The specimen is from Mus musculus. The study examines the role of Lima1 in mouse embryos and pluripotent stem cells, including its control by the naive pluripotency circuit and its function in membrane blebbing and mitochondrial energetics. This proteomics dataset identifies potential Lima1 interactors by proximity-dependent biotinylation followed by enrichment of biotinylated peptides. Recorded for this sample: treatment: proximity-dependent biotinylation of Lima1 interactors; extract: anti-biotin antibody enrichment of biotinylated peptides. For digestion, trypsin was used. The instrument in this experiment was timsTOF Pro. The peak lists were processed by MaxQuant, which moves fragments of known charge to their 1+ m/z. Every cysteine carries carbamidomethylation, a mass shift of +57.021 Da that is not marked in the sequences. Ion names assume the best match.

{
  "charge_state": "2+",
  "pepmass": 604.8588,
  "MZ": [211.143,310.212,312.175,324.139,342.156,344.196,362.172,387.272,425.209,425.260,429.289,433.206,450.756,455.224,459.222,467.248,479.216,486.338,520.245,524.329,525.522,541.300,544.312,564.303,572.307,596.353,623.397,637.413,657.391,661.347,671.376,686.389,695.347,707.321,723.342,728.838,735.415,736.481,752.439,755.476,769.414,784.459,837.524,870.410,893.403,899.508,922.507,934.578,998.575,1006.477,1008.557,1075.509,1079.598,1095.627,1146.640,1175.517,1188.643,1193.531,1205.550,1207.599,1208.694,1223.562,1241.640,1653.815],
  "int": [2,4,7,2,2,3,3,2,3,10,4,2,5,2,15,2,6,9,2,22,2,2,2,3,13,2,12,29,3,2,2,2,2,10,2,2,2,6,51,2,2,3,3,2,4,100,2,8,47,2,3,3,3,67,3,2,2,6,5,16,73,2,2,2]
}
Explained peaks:
| m/z | ion |
|---|---|
| 211.143 | b2 |
| 310.212 | b3 |
| 312.175 | y2 |
| 344.196 | internal PVF |
| 362.172 | internal VFD |
| 425.260 | y3 |
| 459.222 | internal PVFD |
| 524.329 | y4 |
| 544.312 | a5 |
| 572.307 | b5 |
| 637.413 | y5 |
| 671.376 | internal PVFDIV |
| 735.415 | y6-NH3 |
| 752.439 | y6 |
| 784.459 | b7 |
| 899.508 | y7 |
| 998.575 | y8 |
| 1095.627 | y9 |
Proposed peptides:
1. LPVFDIVIHR (99%)
PTMs: none
Theoretical neutral mass: 1207.7077 Da
Precursor mass error: -3.9 ppm
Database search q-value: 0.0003
Protein: Mediator of RNA polymerase II transcription subunit 23 (Med23, Q80YQ2)
Position in protein: 964-973
Protein's organism: Mus musculus
Order not shown by the fragments: H9-R10